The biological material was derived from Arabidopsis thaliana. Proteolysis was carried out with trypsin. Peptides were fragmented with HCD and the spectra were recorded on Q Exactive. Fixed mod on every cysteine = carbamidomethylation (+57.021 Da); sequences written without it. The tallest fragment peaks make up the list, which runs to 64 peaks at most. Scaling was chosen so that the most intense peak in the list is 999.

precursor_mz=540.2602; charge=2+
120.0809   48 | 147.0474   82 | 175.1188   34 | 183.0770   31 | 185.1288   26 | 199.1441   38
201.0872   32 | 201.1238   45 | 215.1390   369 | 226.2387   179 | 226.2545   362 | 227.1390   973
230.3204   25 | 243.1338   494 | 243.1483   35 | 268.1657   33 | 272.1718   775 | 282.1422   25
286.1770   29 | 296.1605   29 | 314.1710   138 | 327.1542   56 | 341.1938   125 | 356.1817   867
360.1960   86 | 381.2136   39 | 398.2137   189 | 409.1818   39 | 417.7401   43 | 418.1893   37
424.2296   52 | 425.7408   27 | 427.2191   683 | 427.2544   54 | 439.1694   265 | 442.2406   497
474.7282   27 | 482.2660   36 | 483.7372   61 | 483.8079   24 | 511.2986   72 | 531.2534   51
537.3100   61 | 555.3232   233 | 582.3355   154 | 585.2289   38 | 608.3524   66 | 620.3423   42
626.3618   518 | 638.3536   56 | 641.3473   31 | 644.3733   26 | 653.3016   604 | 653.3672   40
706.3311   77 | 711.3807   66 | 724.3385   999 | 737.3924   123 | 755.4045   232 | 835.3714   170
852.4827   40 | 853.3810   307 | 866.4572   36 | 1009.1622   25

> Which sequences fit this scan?
1. (ac)-ALEALTS(ph)PR | near certain, 99%

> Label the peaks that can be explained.
- 175.1188: y1
- 183.0770: internal-EA-H2O
- 185.1288: internal-AL
- 199.1441: a2
- 201.0872: internal-EA
- 215.1390: internal-LT
- 227.1390: b2
- 243.1338: internal-LE
- 268.1657: internal-ALT-H2O
- 272.1718: y2
- 286.1770: internal-ALT
- 296.1605: internal-LEA-H2O
- 314.1710: internal-LEA
- 327.1542: y5²⁺
- 341.1938: y3-H3PO4
- 356.1817: b3
- 418.1893: y7-H2O²⁺
- 427.2191: b4
- 427.2544: internal-LEAL
- 439.1694: y3
- 442.2406: y4-H3PO4
- 474.7282: y8-H2O²⁺
- 483.7372: y8²⁺
- 531.2534: precursor-H2O²⁺
- 555.3232: y5-H3PO4
- 626.3618: y6-H3PO4
- 641.3473: b6
- 653.3016: y5
- 706.3311: y6-H2O
- 724.3385: y6
- 755.4045: y7-H3PO4
- 835.3714: y7-H2O
- 853.3810: y7